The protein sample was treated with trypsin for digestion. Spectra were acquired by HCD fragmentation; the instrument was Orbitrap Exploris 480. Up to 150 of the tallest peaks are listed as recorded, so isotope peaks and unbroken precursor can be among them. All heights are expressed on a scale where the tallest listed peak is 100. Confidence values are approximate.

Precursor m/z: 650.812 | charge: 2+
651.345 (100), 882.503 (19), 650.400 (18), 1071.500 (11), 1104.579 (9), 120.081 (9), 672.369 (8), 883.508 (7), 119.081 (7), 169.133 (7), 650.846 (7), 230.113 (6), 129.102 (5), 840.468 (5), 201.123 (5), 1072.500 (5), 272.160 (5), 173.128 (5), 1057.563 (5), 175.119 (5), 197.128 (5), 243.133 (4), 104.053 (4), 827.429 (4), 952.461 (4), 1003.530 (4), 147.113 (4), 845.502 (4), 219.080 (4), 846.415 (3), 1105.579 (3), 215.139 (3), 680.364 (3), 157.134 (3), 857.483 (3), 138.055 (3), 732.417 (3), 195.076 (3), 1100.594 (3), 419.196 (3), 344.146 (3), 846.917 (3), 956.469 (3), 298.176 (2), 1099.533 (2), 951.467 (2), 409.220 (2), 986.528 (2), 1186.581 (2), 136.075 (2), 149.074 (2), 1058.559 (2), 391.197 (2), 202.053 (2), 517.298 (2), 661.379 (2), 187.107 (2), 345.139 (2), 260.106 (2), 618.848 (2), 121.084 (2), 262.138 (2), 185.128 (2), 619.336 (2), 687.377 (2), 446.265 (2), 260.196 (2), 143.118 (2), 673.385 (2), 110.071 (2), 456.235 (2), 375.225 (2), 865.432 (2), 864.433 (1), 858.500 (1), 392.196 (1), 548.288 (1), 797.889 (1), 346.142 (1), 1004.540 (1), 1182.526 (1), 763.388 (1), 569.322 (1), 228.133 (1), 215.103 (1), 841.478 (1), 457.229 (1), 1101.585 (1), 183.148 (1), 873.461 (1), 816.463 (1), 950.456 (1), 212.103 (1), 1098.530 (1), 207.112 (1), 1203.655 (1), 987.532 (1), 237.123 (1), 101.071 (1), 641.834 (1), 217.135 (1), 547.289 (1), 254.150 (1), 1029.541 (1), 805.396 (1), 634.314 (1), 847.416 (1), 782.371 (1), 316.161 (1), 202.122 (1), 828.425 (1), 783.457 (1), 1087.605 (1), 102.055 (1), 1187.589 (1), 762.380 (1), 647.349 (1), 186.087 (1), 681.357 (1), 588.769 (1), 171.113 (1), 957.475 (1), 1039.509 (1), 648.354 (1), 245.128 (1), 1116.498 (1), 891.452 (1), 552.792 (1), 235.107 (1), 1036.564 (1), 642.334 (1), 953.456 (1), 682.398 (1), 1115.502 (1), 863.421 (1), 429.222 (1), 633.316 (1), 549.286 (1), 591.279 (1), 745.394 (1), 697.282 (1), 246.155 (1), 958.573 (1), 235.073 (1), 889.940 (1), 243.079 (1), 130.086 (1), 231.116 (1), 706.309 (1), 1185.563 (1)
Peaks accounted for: 101.071 [Q immonium] | 102.055 [E immonium] | 120.081 [F immonium] | 121.084 [F immonium 13C] | 129.102 [y1-H2O] | 130.086 [y1-NH3] | 136.075 [Y immonium] | 147.113 [y1] | 202.122 [a2] | 212.103 [b2-H2O] | 230.113 [b2] | 231.116 [b2 13C] | 262.138 [y2] | 345.139 [b3] | 375.225 [y3] | 446.265 [y4] | 517.298 [y5] | 591.279 [y10-H2O++] | 680.364 [y6] | 827.429 [y7] | 828.425 [y7 13C] | 956.469 [y8] | 957.475 [y8 13C] | 1071.500 [y9] | 1072.500 [y9 13C] | 1182.526 [y10-NH3]
Putative IDs:
1) TQDEFYAALDK	probable
Mods: none; Molecular formula: C58H85N13O21; Calculated mass: 1299.5983 Da; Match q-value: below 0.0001; Residues whose order the peaks leave open: T1-Q2
Probable second peptide in the scan: TVAM(+15.99)PIPALSER/2 at m/z 650.85, with 175.119 [y1] | 201.123 [b2] | 272.160 [b3] | 419.196 [b4] | 672.369 [y6] | 882.503 [y8] | 1029.541 [y9]